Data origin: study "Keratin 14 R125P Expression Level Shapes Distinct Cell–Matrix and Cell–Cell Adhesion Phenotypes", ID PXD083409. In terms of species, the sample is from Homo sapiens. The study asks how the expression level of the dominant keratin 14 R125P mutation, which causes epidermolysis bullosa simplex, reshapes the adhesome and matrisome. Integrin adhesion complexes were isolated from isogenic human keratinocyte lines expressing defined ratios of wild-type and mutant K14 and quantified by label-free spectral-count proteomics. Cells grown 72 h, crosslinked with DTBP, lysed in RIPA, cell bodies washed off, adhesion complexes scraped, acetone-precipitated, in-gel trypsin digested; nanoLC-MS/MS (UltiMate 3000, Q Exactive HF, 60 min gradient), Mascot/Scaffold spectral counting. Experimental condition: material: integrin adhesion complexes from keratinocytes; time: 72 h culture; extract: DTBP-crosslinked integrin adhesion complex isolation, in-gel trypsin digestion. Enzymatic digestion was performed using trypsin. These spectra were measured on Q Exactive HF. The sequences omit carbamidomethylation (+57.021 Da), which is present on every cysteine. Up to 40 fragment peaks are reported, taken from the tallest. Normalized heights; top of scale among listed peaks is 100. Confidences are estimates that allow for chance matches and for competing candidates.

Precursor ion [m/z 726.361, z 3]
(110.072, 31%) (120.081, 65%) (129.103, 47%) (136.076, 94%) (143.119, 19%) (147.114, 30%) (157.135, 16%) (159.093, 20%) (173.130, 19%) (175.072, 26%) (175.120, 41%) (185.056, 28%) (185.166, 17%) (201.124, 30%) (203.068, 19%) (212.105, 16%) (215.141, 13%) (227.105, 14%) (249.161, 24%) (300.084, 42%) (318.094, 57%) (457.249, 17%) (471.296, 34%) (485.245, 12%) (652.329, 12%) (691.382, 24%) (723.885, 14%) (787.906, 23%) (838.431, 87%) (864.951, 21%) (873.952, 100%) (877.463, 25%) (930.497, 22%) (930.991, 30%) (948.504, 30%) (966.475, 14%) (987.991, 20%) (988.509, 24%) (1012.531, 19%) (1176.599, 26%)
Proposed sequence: DSDLATQNRPLWQCFLGR 99%
Modifications: only the fixed ones
Share of listed intensity explained: 55%
Cleavages seen: 10 of 17
Protein match: Sister chromatid cohesion protein PDS5 homolog A (PDS5A, Q29RF7)
Protein positions: 314-331
Organism: Homo sapiens
Order taken from the database: D1-S2, N8-R9, P10-L11, W12-Q13, C14-G17
Annotation:
175.120: y1
652.329: y5
966.475: y7
1176.599: y9
723.885: y11²⁺
787.906: y12²⁺
838.431: y13²⁺
873.952: y14²⁺
930.497: y15²⁺
987.991: y16²⁺
203.068: b2
318.094: b3
864.951: y14-H2O²⁺
185.056: b2-H2O
300.084: b3-H2O
175.072: a2
120.081: imm(F)
159.093: imm(W)
930.991: y15²⁺ isotope